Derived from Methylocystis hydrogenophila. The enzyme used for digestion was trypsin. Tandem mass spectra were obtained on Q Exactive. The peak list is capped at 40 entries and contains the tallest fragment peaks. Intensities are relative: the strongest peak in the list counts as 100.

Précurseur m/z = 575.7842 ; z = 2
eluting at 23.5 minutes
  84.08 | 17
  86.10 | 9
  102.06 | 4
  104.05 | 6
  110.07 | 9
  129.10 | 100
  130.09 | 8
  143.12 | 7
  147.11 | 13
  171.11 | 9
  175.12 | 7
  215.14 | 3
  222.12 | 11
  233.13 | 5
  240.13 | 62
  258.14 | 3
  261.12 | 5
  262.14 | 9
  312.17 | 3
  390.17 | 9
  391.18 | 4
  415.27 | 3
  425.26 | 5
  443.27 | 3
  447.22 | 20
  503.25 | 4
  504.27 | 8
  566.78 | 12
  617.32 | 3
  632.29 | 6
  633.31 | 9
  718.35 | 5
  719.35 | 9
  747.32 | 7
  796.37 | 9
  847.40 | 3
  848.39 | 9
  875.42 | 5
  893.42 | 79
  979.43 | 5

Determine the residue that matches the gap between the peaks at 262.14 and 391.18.
A residue mass of 129.04, that of glutamate (E), matches the observed gap of 129.04.

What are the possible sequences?
EKPYELEDK
Estimated confidence: very high, 99%
Not ruled out: -

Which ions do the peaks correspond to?
84.08 is K-NH3 immonium; 86.10 is L/I immonium; 102.06 is a1; 129.10 is y1-H2O; 130.09 is y1-NH3; 147.11 is y1; 233.13 is PY-CO internal; 240.13 is b2-H2O; 258.14 is b2; 261.12 is PY internal; 262.14 is y2; 390.17 is PYE internal; 391.18 is y3; 447.22 is y7 2+; 503.25 is PYEL internal; 504.27 is y4; 566.78 is precursor-H2O 2+; 632.29 is PYELE internal; 633.31 is y5; 747.32 is PYELED internal; 796.37 is y6; 875.42 is y7-H2O; 893.42 is y7

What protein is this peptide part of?
M3 family oligoendopeptidase (F7D13_13040, A0ABX6EJC2, Methylocystis rosea), residues 164 to 172 (shared; other genes: 1).

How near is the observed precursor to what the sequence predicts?
m/z calculated: 575.7850. Resulting error: -1.3 ppm.

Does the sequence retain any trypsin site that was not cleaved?
No, none.